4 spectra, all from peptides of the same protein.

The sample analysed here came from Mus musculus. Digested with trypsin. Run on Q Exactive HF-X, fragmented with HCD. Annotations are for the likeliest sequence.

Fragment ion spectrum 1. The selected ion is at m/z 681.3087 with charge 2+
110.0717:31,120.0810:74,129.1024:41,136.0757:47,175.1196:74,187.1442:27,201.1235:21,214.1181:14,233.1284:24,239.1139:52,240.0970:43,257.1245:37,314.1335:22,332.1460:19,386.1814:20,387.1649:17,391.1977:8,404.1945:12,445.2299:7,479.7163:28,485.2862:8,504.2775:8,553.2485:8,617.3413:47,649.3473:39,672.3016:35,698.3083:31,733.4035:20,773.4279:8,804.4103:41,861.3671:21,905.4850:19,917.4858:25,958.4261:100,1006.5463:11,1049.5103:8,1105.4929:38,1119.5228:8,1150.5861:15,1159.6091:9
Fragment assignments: 175.1196 y1 +R, 698.3083 y6, 861.3671 y7 +Y, 958.4261 y8 +P, 479.7163 y8++, 1105.4929 y9 +F, 553.2485 y9++, 257.1245 b2 +QQ, 404.1945 b3 +F, 239.1139 b2-H2O, 240.0970 b2-NH3, 386.1814 b3-H2O, 387.1649 b3-NH3, 672.3016 prec-H2O++, 120.0810 immonium F, 136.0757 immonium Y
ID: QQFPYGTSYDR
Match confidence: very strong, 99%

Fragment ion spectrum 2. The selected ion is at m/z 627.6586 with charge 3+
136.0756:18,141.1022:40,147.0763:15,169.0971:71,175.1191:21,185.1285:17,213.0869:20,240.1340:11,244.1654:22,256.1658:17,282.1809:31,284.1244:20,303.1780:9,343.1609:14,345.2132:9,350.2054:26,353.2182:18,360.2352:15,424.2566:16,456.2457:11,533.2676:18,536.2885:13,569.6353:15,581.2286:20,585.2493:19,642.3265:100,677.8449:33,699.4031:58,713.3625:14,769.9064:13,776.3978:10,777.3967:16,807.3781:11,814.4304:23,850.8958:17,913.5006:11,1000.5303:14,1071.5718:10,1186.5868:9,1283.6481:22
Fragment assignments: 244.1654 y2 +PK, 345.2132 y3 +T, 699.4031 y6 +PKE, 350.2054 y6++, 814.4304 y7 +D, 913.5006 y8 +V, 1000.5303 y9 +S, 1071.5718 y10 +A, 536.2885 y10++, 1186.5868 y11 +D, 1283.6481 y12 +P, 642.3265 y12++, 677.8449 y13++ +A, 713.3625 y14++ +A, 769.9064 y15++ +L, 569.6353 y17+++ +PA, 343.1609 b4, 456.2457 b5 +L, 147.0763 a2, 141.1022 internal PA-CO, 169.0971 internal PA, 185.1285 internal AL, 213.0869 internal PD, 240.1340 internal AAP, 256.1658 internal ALA, 282.1809 internal PAL, 284.1244 internal APD, 353.2182 internal PALA, 424.2566 internal PALAA, 585.2493 internal PDASVD
ID: SSPALAAPDASVDPKETPK
Match confidence: very strong, 99%

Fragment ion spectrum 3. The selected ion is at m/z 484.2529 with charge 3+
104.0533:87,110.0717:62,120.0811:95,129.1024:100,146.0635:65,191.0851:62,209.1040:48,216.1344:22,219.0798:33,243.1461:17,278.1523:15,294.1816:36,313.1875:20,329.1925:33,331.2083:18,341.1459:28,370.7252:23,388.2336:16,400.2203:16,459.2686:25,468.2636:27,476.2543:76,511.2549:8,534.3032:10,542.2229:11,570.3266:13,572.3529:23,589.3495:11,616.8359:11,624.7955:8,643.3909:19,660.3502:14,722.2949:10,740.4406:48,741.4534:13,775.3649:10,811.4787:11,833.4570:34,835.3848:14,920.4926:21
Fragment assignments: 278.1523 y2 +MK, 476.2543 y4 +PT, 833.4570 y7 +PFL, 920.4926 y8 +S, 616.8359 y11++ +PSK, 660.3502 y12++ +S, 219.0798 b2 +MS, 129.1024 y1-H2O, 191.0851 a2, 313.1875 internal PSK, 400.2203 internal SPSK, 104.0533 immonium M, 120.0811 immonium F
ID: MSPSKSPFLPTMK
Match confidence: very strong, 99%

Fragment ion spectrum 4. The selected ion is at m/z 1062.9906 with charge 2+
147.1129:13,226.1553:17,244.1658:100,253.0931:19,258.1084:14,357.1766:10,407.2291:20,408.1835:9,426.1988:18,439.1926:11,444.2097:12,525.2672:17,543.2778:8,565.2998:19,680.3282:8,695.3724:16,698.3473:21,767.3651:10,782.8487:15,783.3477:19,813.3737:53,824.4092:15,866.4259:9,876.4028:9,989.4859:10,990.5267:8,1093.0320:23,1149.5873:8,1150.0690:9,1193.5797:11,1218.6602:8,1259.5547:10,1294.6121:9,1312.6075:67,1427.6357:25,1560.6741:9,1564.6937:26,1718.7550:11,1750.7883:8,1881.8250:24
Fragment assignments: 147.1129 y1 +K, 244.1658 y2 +P, 407.2291 y3 +Y, 565.2998 y5 +SA, 680.3282 y6 +D, 767.3651 y7 +S, 866.4259 y8 +V, 1312.6075 y12, 1427.6357 y13 +D, 1564.6937 y14 +H, 782.8487 y14++, 1750.7883 y16 +SV, 698.3473 b7, 813.3737 b8 +D, 1259.5547 b12, 1560.6741 b15 +VSD, 1718.7550 b17 +SA, 1881.8250 b18 +Y, 226.1553 y2-H2O, 258.1084 b3-H2O, 357.1766 b4-H2O, 444.2097 b5-H2O, 543.2778 b6-H2O, 253.0931 internal HD, 439.1926 internal SVHD, 783.3477 y14++ iso1
ID: SSTVSVHDPFSDVSDSAYPK
Match confidence: very strong, 99%

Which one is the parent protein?
AT-rich interactive domain-containing protein 1B (Arid1b, E9Q4N7).